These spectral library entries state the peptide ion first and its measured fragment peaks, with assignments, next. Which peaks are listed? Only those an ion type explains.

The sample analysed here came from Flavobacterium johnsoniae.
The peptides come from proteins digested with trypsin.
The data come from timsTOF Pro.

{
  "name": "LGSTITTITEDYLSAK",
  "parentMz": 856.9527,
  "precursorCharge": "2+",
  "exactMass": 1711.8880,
  "masses": [240.132, 305.179, 341.184, 359.190, 418.263, 444.280, 454.265, 472.275, 545.327, 555.314, 573.325, 581.330, 656.365, 674.374, 696.355, 769.443, 787.454, 807.390, 825.401, 926.447, 1039.527, 1132.570, 1140.576, 1241.628, 1354.702, 1712.896],
  "heights": [5, 16, 32, 8, 4, 28, 34, 33, 5, 19, 15, 7, 30, 15, 10, 13, 8, 4, 23, 62, 33, 3, 49, 66, 20, 100],
  "assignment": ["b(3)-H2O+", "y(3)+", "b(4)-H2O+", "b(4)+", "y(4)+", "a(5)+", "b(5)-H2O+", "b(5)+", "a(6)+", "b(6)-H2O+", "b(6)+", "y(5)+", "b(7)-H2O+", "b(7)+", "y(6)+", "b(8)-H2O+", "b(8)+", "y(7)-H2O+", "y(7)+", "y(8)+", "y(9)+", "b(11)+", "y(10)+", "y(11)+", "y(12)+", "precursor+"]
}
Posterior probability: 0.99

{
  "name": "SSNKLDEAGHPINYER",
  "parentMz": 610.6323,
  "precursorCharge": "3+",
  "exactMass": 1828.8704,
  "masses": [378.684, 396.203, 400.183, 467.224, 520.247, 581.262, 593.288, 650.804, 707.348, 771.395, 791.403, 828.379, 884.420, 902.424, 1022.474, 1829.875],
  "heights": [3, 6, 4, 4, 9, 3, 5, 4, 7, 2, 25, 2, 2, 6, 2, 100],
  "assignment": ["b(7)-H2O++", "y(6)++", "b(4)-NH3+", "y(3)+", "b(10)++", "y(4)+", "y(10)++", "y(11)++", "y(12)++", "y(13)++", "y(6)+", "b(15)++", "b(9)-H2O+", "b(9)+", "b(10)-NH3+", "precursor+"]
}
Posterior probability: 0.99

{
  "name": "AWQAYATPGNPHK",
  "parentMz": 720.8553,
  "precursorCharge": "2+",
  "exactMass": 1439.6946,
  "masses": [258.121, 381.225, 386.188, 457.220, 484.244, 528.260, 583.293, 583.781, 620.283, 632.312, 649.344, 750.388, 774.362, 821.426, 966.495, 984.495, 1037.511, 1055.526, 1060.479],
  "heights": [8, 21, 16, 60, 6, 7, 21, 5, 8, 10, 100, 69, 2, 61, 8, 37, 5, 81, 11],
  "assignment": ["b(2)+", "y(3)+", "b(3)+", "b(4)+", "y(9)-NH3++", "y(10)++", "y(11)-H2O++", "y(11)-NH3++", "b(5)+", "y(6)-NH3+", "y(6)+", "y(7)+", "b(7)-H2O+", "y(8)+", "y(9)-H2O+", "y(9)+", "y(10)-H2O+", "y(10)+", "b(10)+"]
}
Posterior probability: 0.99

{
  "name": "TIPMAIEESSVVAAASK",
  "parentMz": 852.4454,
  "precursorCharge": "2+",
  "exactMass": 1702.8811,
  "masses": [287.170, 300.137, 305.179, 346.124, 413.220, 447.258, 486.274, 496.262, 514.271, 542.267, 546.328, 628.354, 631.339, 645.399, 732.419, 745.382, 756.392, 819.455, 948.503, 1077.538, 1190.626, 1261.659, 1471.748, 1489.757],
  "heights": [2, 5, 6, 1, 8, 4, 2, 2, 1, 3, 2, 2, 3, 6, 2, 50, 2, 3, 11, 31, 3, 6, 11, 100],
  "assignment": ["y(3)-H2O+", "int. PMA", "y(3)+", "int. EES", "int. IPMA", "y(5)+", "a(5)+", "b(5)-H2O+", "b(5)+", "int. PMAIE", "y(6)+", "y(7)-NH3+", "y(13)++", "y(7)+", "y(8)+", "y(15)++", "b(7)+", "y(9)+", "y(10)+", "y(11)+", "y(12)+", "y(13)+", "y(15)-H2O+", "y(15)+"]
}
Posterior probability: 0.99

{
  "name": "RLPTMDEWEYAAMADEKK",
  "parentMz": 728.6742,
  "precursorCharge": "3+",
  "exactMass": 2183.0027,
  "masses": [270.188, 468.296, 590.317, 662.792, 697.332, 714.361, 721.351, 722.996, 792.391, 815.405, 824.369, 843.402, 863.431, 1026.499, 1029.480, 1155.533, 1158.523, 2184.019],
  "heights": [6, 4, 14, 7, 3, 25, 9, 6, 23, 5, 5, 40, 19, 13, 9, 21, 14, 100],
  "assignment": ["b(2)+", "b(4)+", "y(5)+", "y(11)-NH3++", "b(6)-NH3+", "b(6)+", "y(6)+", "precursor-NH3+++", "y(7)+", "a(7)+", "b(14)-H2O++", "b(7)+", "y(8)+", "y(9)+", "b(8)+", "y(10)+", "b(9)+", "precursor+"]
}
Posterior probability: 0.99